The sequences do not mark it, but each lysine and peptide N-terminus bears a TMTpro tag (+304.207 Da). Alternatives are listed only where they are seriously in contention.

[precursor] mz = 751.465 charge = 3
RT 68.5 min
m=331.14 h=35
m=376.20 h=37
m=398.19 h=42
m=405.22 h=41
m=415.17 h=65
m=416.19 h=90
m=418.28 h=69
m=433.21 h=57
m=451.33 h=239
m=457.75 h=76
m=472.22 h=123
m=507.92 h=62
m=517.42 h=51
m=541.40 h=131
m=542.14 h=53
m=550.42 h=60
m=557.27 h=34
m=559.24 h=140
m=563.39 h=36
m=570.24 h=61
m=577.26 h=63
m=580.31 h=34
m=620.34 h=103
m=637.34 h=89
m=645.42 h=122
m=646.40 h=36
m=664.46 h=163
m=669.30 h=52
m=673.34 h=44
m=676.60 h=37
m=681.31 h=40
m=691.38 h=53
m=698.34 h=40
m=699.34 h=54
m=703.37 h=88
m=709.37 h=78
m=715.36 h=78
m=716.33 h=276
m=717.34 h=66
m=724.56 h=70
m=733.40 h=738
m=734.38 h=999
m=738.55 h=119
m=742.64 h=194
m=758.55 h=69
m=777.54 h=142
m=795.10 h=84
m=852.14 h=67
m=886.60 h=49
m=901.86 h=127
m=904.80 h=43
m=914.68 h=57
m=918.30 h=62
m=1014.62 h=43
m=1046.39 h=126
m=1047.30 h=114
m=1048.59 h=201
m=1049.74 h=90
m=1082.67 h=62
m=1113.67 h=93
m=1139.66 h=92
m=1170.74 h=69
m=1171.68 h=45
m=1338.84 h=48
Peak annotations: 451.33 y1, 550.42 y2, 664.46 y3, 777.54 y4, 914.68 y5, 457.75 y5++, 1082.67 y7, 1139.66 y8, 620.34 y9++, 418.28 b1, 517.42 b2, 645.42 b3, 758.55 b4, 886.60 b5, 1014.62 b6, 1113.67 b7, 1170.74 b8, 1338.84 b10, 738.55 b11++, 795.10 b12++, 852.14 b13++, 901.86 b14++, 1171.68 b8 iso1
Proposed sequence: IVQIQQVGPAHLNVK
Posterior probability: 99%
Runners-up: none close
Modified residues: only the fixed ones | Bonds covered: 13 of 14 | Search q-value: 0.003 | Order taken from the database: P9-A10

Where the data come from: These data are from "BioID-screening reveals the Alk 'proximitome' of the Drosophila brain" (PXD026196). Species sampled: Drosophila melanogaster. Experimental condition: material: larval brain; extract: streptavidin pull-down of biotinylated proteins. Peptides were produced with trypsin as the protease. Precursors were fragmented using CID; instrument: Orbitrap Fusion Lumos. Fragments were measured at unit resolution, so match them within 0.5 m/z.